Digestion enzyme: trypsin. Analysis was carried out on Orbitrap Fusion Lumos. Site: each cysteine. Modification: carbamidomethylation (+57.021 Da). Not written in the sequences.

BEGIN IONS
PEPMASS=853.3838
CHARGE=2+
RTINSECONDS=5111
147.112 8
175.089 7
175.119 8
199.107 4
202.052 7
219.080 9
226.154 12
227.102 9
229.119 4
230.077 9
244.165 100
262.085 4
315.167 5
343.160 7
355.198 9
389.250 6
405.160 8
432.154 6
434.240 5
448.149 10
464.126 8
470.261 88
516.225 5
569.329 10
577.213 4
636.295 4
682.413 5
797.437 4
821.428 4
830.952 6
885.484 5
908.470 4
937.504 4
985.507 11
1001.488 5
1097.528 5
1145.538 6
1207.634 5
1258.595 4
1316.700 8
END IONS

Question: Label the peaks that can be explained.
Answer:
- 147.112: y1
- 244.165: y2
- 470.261: y4
- 569.329: y5
- 682.413: y6
- 797.437: y7
- 985.507: y9
- 1145.538: y10
- 219.080: b2
- 448.149: b4
- 226.154: y2-H2O
- 355.198: y3-H2O
- 199.107: int(PE-CO)
- 227.102: int(PE)
- 229.119: int(DL)
- 230.077: int(ND)
- 262.085: int(M[Oxidation]N)
- 343.160: int(NDL)
- 464.126: int(CGMD)

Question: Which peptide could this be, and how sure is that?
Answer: AM[Oxidation]NDLCGMDLVPEPK [very strong]